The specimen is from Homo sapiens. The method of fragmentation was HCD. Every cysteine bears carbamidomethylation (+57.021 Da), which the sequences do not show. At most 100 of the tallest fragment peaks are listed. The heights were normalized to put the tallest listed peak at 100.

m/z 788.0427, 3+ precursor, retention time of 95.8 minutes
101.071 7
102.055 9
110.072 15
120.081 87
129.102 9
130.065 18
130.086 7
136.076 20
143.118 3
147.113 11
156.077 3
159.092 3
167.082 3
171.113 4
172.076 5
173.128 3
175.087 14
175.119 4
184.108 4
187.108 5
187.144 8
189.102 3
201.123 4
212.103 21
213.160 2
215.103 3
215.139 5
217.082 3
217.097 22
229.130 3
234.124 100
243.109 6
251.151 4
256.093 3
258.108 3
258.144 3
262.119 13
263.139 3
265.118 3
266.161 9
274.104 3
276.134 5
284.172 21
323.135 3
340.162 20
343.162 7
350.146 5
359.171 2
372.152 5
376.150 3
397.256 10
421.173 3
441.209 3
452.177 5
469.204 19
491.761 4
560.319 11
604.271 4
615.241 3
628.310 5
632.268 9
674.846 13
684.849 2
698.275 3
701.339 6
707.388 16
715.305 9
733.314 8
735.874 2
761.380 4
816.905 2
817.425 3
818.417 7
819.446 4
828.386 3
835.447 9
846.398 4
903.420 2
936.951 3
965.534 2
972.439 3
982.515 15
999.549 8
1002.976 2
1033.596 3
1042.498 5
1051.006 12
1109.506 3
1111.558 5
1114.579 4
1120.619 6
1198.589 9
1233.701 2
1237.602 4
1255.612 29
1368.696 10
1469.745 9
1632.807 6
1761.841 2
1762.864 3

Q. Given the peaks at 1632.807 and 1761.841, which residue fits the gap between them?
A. The spacing of 129.034 matches glutamate (E), whose residue mass is 129.043.

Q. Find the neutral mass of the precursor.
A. 2361.106 Da, the result of (m/z minus 1.00728) times 3.

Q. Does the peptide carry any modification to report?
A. No, there is none to report.

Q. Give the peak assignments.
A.
- immonium Q, 101.071
- immonium E, 102.055
- immonium H, 110.072
- immonium F, 120.081
- y1-H2O, 129.102
- y1-NH3, 130.086
- immonium Y, 136.076
- int. LG-CO, 143.118
- y1, 147.113
- int. LG, 171.113
- int. PN-CO, 184.108
- int. TL-CO, 187.144
- int. PN, 212.103
- int. TL, 215.139
- int. SE, 217.082
- a2, 234.124
- int. NQ, 243.109
- int. LH, 251.151
- int. GSE-H2O, 256.093
- int. QE, 258.108
- int. LGS, 258.144
- b2, 262.119
- int. YT, 265.118
- y2-H2O, 266.161
- int. GSE, 274.104
- int. FQ, 276.134
- y2, 284.172
- int. PNQ, 340.162
- b3, 359.171
- int. NQE, 372.152
- y3, 397.256
- int. QEY, 421.173
- int. PNQE, 469.204
- y7^2, 491.761
- y4, 560.319
- y10^2, 628.310
- int. PNQEY, 632.268
- y11^2, 684.849
- y5, 707.388
- int. PNQEYT, 733.314
- y13^2, 816.905
- y6-NH3, 818.417
- y6, 835.447
- y15-NH3^2, 936.951
- y7, 982.515
- y17-NH3^2, 1042.498
- y17^2, 1051.006
- y8, 1111.558
- y9, 1198.589
- y10-H2O, 1237.602
- y10, 1255.612
- y11, 1368.696
- y12, 1469.745
- y13, 1632.807
- y14, 1761.841

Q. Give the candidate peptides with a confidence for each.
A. NFPNQEYTLGSEFQFYLHK (99%)

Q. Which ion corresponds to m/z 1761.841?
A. The peak at m/z 1761.841 is assigned to y14, which represents the last 14 residues (EYTLGSEFQFYLHK), charge 1+.

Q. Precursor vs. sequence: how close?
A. -0.1 ppm, based on a calculated m/z of 788.0428.

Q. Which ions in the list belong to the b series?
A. b2 and b3.